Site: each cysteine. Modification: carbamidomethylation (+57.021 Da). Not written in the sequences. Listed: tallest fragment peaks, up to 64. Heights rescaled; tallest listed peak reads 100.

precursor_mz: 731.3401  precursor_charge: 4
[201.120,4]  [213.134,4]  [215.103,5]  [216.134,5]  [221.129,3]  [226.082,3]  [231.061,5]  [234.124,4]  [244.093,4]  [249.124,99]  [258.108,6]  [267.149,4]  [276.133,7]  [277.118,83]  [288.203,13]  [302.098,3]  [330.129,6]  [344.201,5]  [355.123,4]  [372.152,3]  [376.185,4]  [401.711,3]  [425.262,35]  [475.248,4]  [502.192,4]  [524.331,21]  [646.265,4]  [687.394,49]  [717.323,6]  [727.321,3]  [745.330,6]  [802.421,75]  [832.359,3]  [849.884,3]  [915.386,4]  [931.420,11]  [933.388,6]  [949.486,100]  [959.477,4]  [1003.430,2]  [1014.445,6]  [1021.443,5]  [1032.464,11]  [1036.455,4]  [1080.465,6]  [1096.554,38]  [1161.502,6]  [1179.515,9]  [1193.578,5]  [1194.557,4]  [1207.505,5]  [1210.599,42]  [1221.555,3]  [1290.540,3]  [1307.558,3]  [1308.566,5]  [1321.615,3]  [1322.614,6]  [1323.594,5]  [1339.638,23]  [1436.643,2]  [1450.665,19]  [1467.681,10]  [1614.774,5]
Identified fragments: 288.203 = y2, 425.262 = y3, 213.134 = y3++, 524.331 = y4, 687.394 = y5, 344.201 = y5++, 802.421 = y6, 401.711 = y6++, 949.486 = y7, 475.248 = y7++, 1096.554 = y8, 1210.599 = y9, 1339.638 = y10, 1467.681 = y11, 1614.774 = y12, 277.118 = b2, 376.185 = b3, 1021.443 = b9, 1308.566 = b11, 1193.578 = y9-NH3, 1321.615 = y10-H2O, 1322.614 = y10-NH3, 1450.665 = y11-NH3, 1003.430 = b9-H2O, 249.124 = a2, 215.103 = internal VD, 216.134 = internal SK, 226.082 = internal EN-H2O, 231.061 = internal DD, 244.093 = internal EN, 258.108 = internal QE, 276.133 = internal FQ, 302.098 = internal DDA, 330.129 = internal VDD, 372.152 = internal QEN
Ranked matches:
#1 FEVDDASKEWTFQENFFDYVHIR (very strong)
PTMs: none | Chemical formula: C136H184N32O41 | Theoretical neutral mass: 2921.3297 Da | Precursor error: +0.6 ppm | Cleavages seen: 14 of 22 | Source protein: Methyltransferase (SMACR_09545, A0A8S8ZWZ3) | Location: 196-218 | Taxon: Sordaria macrospora | Precursor neutral mass: 2921.331 Da

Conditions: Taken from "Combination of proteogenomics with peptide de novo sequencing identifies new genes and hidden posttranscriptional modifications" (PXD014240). The sample material stems from Sordaria macrospora. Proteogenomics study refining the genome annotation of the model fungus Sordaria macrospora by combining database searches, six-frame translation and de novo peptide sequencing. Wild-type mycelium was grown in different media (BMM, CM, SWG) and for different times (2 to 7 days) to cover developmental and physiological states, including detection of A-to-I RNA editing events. Sample details: strain: R19027 (wild type); genotype: wild type; genome: PRJNA391581; material: mycelium; time: 7 days; medium: BMM liquid medium; method: trypsin digestion, pH 8. The peptides come from proteins digested with trypsin.